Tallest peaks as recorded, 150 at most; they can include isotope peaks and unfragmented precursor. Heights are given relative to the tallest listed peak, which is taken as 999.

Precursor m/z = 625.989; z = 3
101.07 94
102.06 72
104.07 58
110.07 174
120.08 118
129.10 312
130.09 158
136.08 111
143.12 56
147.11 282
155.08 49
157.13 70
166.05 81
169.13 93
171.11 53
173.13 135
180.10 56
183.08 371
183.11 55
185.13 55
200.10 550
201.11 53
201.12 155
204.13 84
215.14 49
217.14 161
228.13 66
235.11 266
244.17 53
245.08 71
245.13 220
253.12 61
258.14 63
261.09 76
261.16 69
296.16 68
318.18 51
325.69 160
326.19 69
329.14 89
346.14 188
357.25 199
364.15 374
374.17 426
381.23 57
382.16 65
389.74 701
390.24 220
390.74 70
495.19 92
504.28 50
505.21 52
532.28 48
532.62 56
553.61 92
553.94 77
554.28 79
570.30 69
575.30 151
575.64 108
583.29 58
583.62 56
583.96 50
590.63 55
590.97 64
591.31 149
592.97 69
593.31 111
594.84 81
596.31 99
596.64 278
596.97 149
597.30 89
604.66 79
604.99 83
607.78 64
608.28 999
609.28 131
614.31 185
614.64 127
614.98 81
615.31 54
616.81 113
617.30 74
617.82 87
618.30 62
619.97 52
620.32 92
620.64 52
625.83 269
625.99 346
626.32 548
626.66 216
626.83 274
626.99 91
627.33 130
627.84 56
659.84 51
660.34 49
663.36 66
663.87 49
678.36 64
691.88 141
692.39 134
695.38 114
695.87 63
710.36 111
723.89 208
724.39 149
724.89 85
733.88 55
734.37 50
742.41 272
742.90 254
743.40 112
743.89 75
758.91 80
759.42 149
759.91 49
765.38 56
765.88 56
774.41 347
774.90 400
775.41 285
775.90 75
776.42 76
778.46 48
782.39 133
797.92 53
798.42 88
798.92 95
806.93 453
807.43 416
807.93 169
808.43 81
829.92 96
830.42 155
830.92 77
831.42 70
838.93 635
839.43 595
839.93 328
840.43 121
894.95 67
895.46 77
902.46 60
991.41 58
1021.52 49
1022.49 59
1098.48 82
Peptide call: AQETGHLVM(+15.99)DVRRYGK
Confidence: 99%
Not ruled out: none found
Formula: C79H130N26O25S; From protein: LIM domain only protein 7 (LMO7, Q8WWI1); Residues: 1111-1126; Stretches of unproven order: A1-Q2, H6-L7, V8-D10, V11-Y14
Peaks accounted for: imm(Q) 101.07, imm(E) 102.06, imm(H) 110.07, y1-H2O 129.10, y1-NH3 130.09, imm(Y) 136.08, y1 147.11, b2-NH3 183.08, b2 200.10, b2+i 201.11, y2 204.13, b3 329.14, y6-NH3²⁺ 381.23, y6²⁺ 389.74, y6²⁺+i 390.24, y6²⁺+2i 390.74, y9²⁺ 570.30, parent-CH4SO³⁺ 604.66, parent-CH4SO³⁺+i 604.99, parent-H2O³⁺ 619.97, parent-NH3³⁺ 620.32, parent³⁺ 625.99, parent³⁺+i 626.32, parent³⁺+2i 626.66, parent³⁺+3i 626.99, y12-CH4SO²⁺ 691.88, y12-CH4SO²⁺+i 692.39, y11²⁺ 695.38, y11²⁺+i 695.87, y12²⁺ 723.89, y12²⁺+i 724.39, y12²⁺+2i 724.89, y13-CH4SO²⁺ 742.41, y13²⁺ 774.41, y6 778.46, y14-CH4SO²⁺ 806.93, y14-CH4SO²⁺+i 807.43, y14-CH4SO²⁺+2i 807.93, y14-H2O²⁺ 829.92, y14-NH3²⁺ 830.42, y14²⁺ 838.93, y14²⁺+i 839.43, y14²⁺+2i 839.93, y14²⁺+3i 840.43, b10 1098.48

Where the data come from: Organism: Homo sapiens. The sample: method: Q Exactive, LC-MS/MS. The enzyme used for digestion was trypsin. Fragmentation was done with HCD.